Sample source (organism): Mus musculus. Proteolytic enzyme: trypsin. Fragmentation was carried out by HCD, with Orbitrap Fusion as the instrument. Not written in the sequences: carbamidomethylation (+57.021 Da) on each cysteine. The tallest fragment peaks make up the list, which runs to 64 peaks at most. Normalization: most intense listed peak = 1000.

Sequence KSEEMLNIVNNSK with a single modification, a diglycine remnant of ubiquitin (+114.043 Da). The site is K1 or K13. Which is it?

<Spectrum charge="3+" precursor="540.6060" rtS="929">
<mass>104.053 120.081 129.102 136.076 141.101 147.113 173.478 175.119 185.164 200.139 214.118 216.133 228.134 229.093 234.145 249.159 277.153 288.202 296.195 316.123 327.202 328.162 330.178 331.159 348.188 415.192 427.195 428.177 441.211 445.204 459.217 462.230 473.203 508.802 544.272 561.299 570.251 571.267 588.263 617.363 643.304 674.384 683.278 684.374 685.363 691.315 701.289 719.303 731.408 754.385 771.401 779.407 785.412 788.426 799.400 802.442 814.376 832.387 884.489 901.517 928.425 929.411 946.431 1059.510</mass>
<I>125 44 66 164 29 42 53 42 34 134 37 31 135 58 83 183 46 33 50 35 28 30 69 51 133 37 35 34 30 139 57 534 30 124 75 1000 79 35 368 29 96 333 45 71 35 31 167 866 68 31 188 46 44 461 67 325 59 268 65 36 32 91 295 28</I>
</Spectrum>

The site that agrees with y5 at 561.299, b4 at 588.263 and b5 at 719.303 is K1 and not K13. The modified site is K1, giving K[+114.0429]SEEMLNIVNNSK.

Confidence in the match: very strong, 99%
Assignments: 147.113 (y1); 234.145 (y2); 348.188 (y3); 462.230 (y4); 561.299 (y5); 674.384 (y6); 788.426 (y7); 901.517 (y8); 330.178 (b2); 459.217 (b3); 588.263 (b4); 719.303 (b5); 832.387 (b6); 946.431 (b7); 1059.510 (b8); 129.102 (y1-H2O); 216.133 (y2-H2O); 331.159 (y3-NH3); 445.204 (y4-NH3); 544.272 (y5-NH3); 771.401 (y7-NH3); 884.489 (y8-NH3); 441.211 (b3-H2O); 570.251 (b4-H2O); 701.289 (b5-H2O); 814.376 (b6-H2O); 928.425 (b7-H2O); 929.411 (b7-NH3); 200.139 (int(LN-CO)); 214.118 (int(VN)); 228.134 (int(LN)); 229.093 (int(NN)); 316.123 (int(NNS)); 327.202 (int(NIV)); 328.162 (int(VNN)); 415.192 (int(VNNS)); 104.053 (immonium M)